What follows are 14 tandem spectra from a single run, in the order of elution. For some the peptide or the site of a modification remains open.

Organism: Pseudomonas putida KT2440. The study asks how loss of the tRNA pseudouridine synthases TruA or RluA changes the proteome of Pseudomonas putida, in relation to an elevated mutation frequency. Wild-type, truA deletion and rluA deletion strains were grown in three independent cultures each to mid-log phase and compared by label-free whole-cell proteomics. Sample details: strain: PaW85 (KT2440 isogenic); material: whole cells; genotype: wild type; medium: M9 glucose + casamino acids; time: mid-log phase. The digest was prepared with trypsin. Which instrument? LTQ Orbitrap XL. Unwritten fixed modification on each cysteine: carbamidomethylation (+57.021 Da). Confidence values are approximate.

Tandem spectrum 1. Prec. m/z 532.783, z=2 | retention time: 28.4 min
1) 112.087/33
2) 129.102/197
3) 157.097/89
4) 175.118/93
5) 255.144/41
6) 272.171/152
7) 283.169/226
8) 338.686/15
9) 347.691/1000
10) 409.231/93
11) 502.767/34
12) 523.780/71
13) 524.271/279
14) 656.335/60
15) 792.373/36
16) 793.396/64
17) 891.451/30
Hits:
1) GVVDERHPR (prob. 99%)
Elemental formula: C44H73N17O14 | Bond coverage: 6 of 8
Ions assigned: [(112.087, "imm(R-NH3)"), (129.102, "a2"), (157.097, "b2"), (175.118, "y1"), (255.144, "y2-NH3"), (272.171, "y2"), (283.169, "y4++"), (338.686, "y5-H2O++"), (347.691, "y5++"), (409.231, "y3"), (523.780, "parent-H2O++"), (524.271, "parent-NH3++"), (656.335, "b6"), (792.373, "y6-NH3"), (793.396, "b7"), (891.451, "y7-NH3")]

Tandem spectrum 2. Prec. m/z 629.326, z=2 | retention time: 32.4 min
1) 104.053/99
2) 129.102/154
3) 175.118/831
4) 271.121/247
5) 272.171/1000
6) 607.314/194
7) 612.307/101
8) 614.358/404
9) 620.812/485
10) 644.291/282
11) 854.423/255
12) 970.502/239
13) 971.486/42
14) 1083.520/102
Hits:
1) MRNNQPITQR (prob. 90%)
Elemental formula: C50H88N20O16S | Bond coverage: 4 of 9
Ions assigned: [(104.053, "imm(M)"), (175.118, "y1"), (271.121, "b2-NH3"), (614.358, "y5"), (620.812, "parent-NH3++"), (644.291, "b5"), (854.423, "b7"), (970.502, "y8")]

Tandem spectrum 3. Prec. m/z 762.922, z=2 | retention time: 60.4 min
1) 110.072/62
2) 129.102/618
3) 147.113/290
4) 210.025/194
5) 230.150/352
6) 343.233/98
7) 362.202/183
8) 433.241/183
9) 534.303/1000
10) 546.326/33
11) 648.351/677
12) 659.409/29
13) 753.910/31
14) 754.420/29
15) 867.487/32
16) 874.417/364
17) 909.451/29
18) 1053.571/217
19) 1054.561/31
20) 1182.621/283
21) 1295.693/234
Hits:
1) TKLEGEHAILASGAK (prob. 99%)
Elemental formula: C66H113N19O22 | Bond coverage: 8 of 14
Ions assigned: [(110.072, "imm(H)"), (129.102, "y1-H2O"), (147.113, "y1"), (230.150, "b2"), (343.233, "b3"), (362.202, "y4"), (433.241, "y5"), (546.326, "y6"), (648.351, "y13++"), (659.409, "y7"), (753.910, "parent-H2O++"), (1053.571, "y11"), (1182.621, "y12"), (1295.693, "y13")]

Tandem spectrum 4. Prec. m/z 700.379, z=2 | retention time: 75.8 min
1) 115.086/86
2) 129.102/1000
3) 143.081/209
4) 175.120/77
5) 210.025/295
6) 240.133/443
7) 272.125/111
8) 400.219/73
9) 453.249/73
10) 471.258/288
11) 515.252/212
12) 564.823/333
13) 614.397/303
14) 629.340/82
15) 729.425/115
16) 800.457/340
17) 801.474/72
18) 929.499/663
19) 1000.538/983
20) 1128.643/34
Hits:
1) AAEKAEADAALIAR (prob. 99%)
Elemental formula: C59H102N18O21 | Bond coverage: 8 of 13
Ions assigned: [(115.086, "a2"), (143.081, "b2"), (175.120, "y1"), (272.125, "b3"), (400.219, "b4"), (453.249, "b5-H2O"), (471.258, "b5"), (564.823, "y11++"), (614.397, "y6"), (629.340, "y12++"), (729.425, "y7"), (800.457, "y8"), (929.499, "y9"), (1000.538, "y10"), (1128.643, "y11")]

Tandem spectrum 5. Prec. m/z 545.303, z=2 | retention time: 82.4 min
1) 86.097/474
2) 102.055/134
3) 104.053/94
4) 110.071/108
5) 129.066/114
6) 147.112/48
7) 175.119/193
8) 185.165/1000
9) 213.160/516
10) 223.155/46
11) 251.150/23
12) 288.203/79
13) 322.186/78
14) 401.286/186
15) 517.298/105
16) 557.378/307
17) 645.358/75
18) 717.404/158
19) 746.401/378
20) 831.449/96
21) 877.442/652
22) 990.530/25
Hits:
1) VLMTQGEALK (prob. 99%)
Elemental formula: C47H84N12O15S | Bond coverage: 6 of 9
Ions assigned: [(86.097, "imm(L/I)"), (102.055, "imm(E)"), (104.053, "imm(M)"), (147.112, "y1"), (185.165, "a2"), (213.160, "b2"), (517.298, "y5"), (645.358, "y6"), (746.401, "y7"), (877.442, "y8"), (990.530, "y9")]

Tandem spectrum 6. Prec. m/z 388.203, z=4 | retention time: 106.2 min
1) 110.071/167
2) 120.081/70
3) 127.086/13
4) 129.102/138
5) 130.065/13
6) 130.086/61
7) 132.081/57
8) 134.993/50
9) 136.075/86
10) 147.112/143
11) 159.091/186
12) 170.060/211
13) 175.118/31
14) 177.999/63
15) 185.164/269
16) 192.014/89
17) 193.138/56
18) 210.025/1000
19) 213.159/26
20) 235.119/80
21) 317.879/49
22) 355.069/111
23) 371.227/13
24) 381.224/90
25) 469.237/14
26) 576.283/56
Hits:
1) LVWDVGHQAYPHK (prob. 90%)
Elemental formula: C73H104N20O18 | Bond coverage: 5 of 12
Ions assigned: [(110.071, "imm(H)"), (129.102, "y1-H2O"), (130.086, "y1-NH3"), (136.075, "imm(Y)"), (147.112, "y1"), (159.091, "imm(W)"), (185.164, "a2"), (213.159, "b2"), (381.224, "y3"), (469.237, "y8++"), (576.283, "y10++")]

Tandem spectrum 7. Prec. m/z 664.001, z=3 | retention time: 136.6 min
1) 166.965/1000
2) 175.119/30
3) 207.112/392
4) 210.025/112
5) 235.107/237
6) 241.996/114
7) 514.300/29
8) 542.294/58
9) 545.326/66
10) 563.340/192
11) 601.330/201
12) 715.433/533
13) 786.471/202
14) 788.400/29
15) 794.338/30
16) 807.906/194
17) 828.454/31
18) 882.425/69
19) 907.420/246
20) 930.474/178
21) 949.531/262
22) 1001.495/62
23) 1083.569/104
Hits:
1) SDRNAYSLPSANLSPELR (prob. 90%)
Elemental formula: C84H136N26O30 | Bond coverage: 6 of 17
Ions assigned: [(175.119, "y1"), (514.300, "y4"), (542.294, "y10++"), (601.330, "y5"), (794.338, "b7"), (807.906, "y15-NH3++"), (828.454, "y7"), (907.420, "b8"), (1083.569, "y10")]

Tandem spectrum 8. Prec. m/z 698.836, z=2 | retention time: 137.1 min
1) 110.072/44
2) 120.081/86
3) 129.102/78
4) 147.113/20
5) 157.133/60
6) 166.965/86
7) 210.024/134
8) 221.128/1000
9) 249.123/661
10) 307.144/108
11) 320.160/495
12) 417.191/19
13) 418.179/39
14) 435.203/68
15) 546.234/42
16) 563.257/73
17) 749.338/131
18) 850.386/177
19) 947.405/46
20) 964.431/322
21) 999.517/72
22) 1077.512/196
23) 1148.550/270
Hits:
1) TFALNTWQQCK (prob. 99%)
Elemental formula: C62H93N17O18S | Bond coverage: 9 of 10
Ions assigned: [(120.081, "imm(F)"), (129.102, "y1-H2O"), (147.113, "y1"), (221.128, "a2"), (249.123, "b2"), (307.144, "y2"), (320.160, "b3"), (417.191, "y3-H2O"), (418.179, "y3-NH3"), (435.203, "y3"), (546.234, "y4-NH3"), (563.257, "y4"), (749.338, "y5"), (850.386, "y6"), (947.405, "y7-NH3"), (964.431, "y7"), (1077.512, "y8"), (1148.550, "y9")]

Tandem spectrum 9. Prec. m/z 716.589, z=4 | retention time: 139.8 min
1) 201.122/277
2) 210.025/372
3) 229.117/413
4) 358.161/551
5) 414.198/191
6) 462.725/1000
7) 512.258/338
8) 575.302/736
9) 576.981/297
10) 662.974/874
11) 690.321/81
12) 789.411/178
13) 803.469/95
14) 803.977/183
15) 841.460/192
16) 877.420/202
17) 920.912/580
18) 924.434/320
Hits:
1) VEEIKYDPDRFEFGDVPHDPETTK (prob. 90%)
Elemental formula: C128H187N31O44 | Bond coverage: 8 of 23
Ions assigned: [(201.122, "a2"), (229.117, "b2"), (358.161, "b3"), (414.198, "y7++"), (462.725, "y8++"), (512.258, "y9++"), (575.302, "y5"), (662.974, "y17+++"), (690.321, "y6"), (877.420, "b7"), (920.912, "b15++"), (924.434, "y8")]

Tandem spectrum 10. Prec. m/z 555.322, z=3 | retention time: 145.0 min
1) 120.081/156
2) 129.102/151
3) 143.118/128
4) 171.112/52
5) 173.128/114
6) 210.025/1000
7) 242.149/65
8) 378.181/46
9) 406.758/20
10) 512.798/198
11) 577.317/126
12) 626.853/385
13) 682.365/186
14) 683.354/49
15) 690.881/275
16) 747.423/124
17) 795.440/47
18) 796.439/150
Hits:
1) GLLQVEPDRLVATPR (prob. 90%)
Elemental formula: C73H126N22O22 | Bond coverage: 6 of 14
Ions assigned: [(143.118, "a2"), (171.112, "b2"), (242.149, "internal LQ"), (406.758, "y7++"), (512.798, "y9++"), (577.317, "y10++"), (626.853, "y11++"), (682.365, "y12-NH3++"), (690.881, "y12++"), (747.423, "y13++")]

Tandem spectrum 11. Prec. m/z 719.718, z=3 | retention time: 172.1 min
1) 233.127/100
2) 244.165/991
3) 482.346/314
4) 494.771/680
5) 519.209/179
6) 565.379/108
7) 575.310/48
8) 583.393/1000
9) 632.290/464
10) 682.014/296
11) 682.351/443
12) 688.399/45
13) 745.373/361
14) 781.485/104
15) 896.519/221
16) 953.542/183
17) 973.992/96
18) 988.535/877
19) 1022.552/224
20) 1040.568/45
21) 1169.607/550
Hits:
1) RLVITPTDGSEPYEELIPK (prob. 90%)
Elemental formula: C97H157N23O32 | Bond coverage: 8 of 18
Ions assigned: [(244.165, "y2"), (482.346, "b4"), (494.771, "y8++"), (519.209, "internal EPYE"), (565.379, "b5-H2O"), (583.393, "b5"), (632.290, "internal PYEEL"), (745.373, "internal PYEELI"), (781.485, "b7"), (896.519, "b8"), (953.542, "b9"), (988.535, "y8"), (1022.552, "b10-H2O"), (1040.568, "b10"), (1169.607, "b11")]

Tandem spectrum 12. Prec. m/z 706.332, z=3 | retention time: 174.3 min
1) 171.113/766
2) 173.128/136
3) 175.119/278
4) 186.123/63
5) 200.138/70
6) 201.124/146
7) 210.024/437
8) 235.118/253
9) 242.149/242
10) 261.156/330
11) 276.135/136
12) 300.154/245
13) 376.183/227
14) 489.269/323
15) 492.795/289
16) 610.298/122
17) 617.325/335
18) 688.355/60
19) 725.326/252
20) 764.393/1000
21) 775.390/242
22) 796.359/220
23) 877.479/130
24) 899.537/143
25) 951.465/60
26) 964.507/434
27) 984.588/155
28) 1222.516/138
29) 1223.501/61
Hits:
1) HPFDIDANDGASIFQIDNK (prob. 99%)
Elemental formula: C93H137N25O32 | Bond coverage: 11 of 18
Ions assigned: [(173.128, "internal SI-CO"), (201.124, "internal SI"), (235.118, "b2"), (242.149, "internal QI"), (261.156, "y2"), (276.135, "internal FQ"), (300.154, "internal IDA"), (376.183, "y3"), (489.269, "y4"), (610.298, "b5"), (617.325, "y5"), (725.326, "b6"), (764.393, "y6"), (796.359, "b7"), (877.479, "y7"), (964.507, "y8"), (1222.516, "b12-H2O"), (1223.501, "b12-NH3")]

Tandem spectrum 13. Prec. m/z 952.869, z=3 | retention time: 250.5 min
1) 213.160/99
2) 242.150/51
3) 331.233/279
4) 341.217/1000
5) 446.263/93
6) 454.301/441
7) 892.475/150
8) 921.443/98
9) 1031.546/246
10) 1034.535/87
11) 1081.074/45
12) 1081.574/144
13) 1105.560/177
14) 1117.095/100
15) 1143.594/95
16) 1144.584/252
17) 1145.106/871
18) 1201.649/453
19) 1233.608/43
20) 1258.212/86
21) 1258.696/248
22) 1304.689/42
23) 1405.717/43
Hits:
1) IVQIIGAVIDVEFPRDSVPSIYNALK (prob. 60%)
Ions assigned: [(213.160, "b2"), (242.150, "internal QI"), (331.233, "y3"), (341.217, "b3"), (454.301, "b4"), (1081.574, "y19++"), (1117.095, "y20++"), (1258.696, "y23++")]

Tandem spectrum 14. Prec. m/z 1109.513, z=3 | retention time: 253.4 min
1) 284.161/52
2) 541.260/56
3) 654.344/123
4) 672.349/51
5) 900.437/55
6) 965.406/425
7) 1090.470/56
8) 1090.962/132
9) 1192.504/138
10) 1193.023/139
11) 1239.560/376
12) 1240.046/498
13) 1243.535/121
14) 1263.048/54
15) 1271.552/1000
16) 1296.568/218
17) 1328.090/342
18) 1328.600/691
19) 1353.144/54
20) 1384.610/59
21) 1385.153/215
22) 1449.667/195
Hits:
1) TSLEGALLGTGFPFRDGQM(ox)ADMDNYLGMFR (prob. 30%)
2) TSLEGALLGTGFPFRDGQMADM(ox)DNYLGMFR (prob. 25%)
Localization is not certain.
Ions assigned (first sequence): [(284.161, "b3-H2O"), (541.260, "b6-H2O"), (654.344, "b7-H2O"), (672.349, "b7"), (900.437, "y7"), (1090.470, "y18++"), (1192.504, "y20++"), (1243.535, "y10-H2O"), (1263.048, "y22-NH3++"), (1271.552, "y22++"), (1328.090, "y23++"), (1328.600, "y23++ isotope"), (1384.610, "y24++")]